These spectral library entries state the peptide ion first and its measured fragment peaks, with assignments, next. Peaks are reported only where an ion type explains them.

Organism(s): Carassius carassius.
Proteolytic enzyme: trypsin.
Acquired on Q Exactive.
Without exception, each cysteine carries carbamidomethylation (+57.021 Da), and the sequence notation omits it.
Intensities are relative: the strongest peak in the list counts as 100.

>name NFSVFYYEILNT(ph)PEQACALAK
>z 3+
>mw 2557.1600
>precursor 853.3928
218.149 : 6.8 (y2)
228.134 : 4.1 (int(LN))
234.124 : 28.5 (a2)
245.092 : 4.0 (b2-NH3)
262.119 : 20.9 (b2)
293.114 : 3.7 (int(YE))
311.138 : 4.7 (int(FY))
327.134 : 3.6 (int(YY))
331.140 : 36.4 (b3-H2O)
331.233 : 3.3 (y3)
406.196 : 5.2 (int(YEI))
430.209 : 7.1 (b4-H2O)
456.175 : 12.6 (int(YYE))
474.205 : 3.6 (int(FYY))
562.301 : 7.4 (y5)
592.792 : 7.6 (y11-H3PO4²⁺)
595.288 : 5.9 (b5)
633.337 : 15.6 (y6)
761.396 : 15.9 (y7)
770.389 : 3.8 (y14-H3PO4²⁺)
903.406 : 7.7 (b7-H2O)
987.491 : 100.0 (y9)
1070.528 : 55.0 (y10-H3PO4)
1297.654 : 10.2 (y12-H3PO4)
1395.632 : 10.7 (y12)
//
Confidence in the match: very high, 99%

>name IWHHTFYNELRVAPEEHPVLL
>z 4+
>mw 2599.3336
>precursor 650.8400
159.092 : 5.2 (immonium W)
169.134 : 15.6 (int(PV-CO))
197.128 : 13.3 (int(PV))
235.118 : 3.7 (int(HP))
239.114 : 2.6 (int(HT))
245.186 : 9.7 (y2)
267.109 : 2.5 (int(EH))
272.175 : 12.4 (a2)
275.125 : 11.3 (int(HH))
300.170 : 7.4 (b2)
310.213 : 8.0 (int(PVL))
324.145 : 20.8 (int(WH))
437.230 : 15.6 (b3)
441.307 : 13.4 (y4)
461.206 : 3.6 (int(WHH))
546.293 : 3.4 (a4)
550.261 : 2.9 (b8²⁺)
574.289 : 6.4 (b4)
675.336 : 10.4 (b5)
689.326 : 3.1 (int(PEEHPV))
794.408 : 8.5 (a6)
804.397 : 2.7 (b6-H2O)
822.407 : 9.3 (b6)
933.495 : 8.4 (y8)
938.470 : 3.5 (b15-H2O²⁺)
1002.999 : 7.6 (b16-H2O²⁺)
1003.479 : 5.1 (b16-NH3²⁺)
1615.887 : 8.5 (y14)
1667.844 : 20.7 (b13)
1778.948 : 14.9 (y15)
1994.983 : 8.3 (a16)
2022.983 : 89.6 (b16)
2027.056 : 17.8 (y17)
2132.051 : 10.8 (a17)
2142.016 : 15.6 (b17-H2O)
2160.033 : 100.0 (b17)
2164.110 : 15.0 (y18)
2301.173 : 32.2 (y19)
2328.162 : 81.6 (a19)
2338.135 : 13.0 (b19-H2O)
2356.159 : 67.7 (b19)
2469.254 : 25.7 (b20)
2487.240 : 15.1 (y20)
//
Confidence in the match: very high, 99%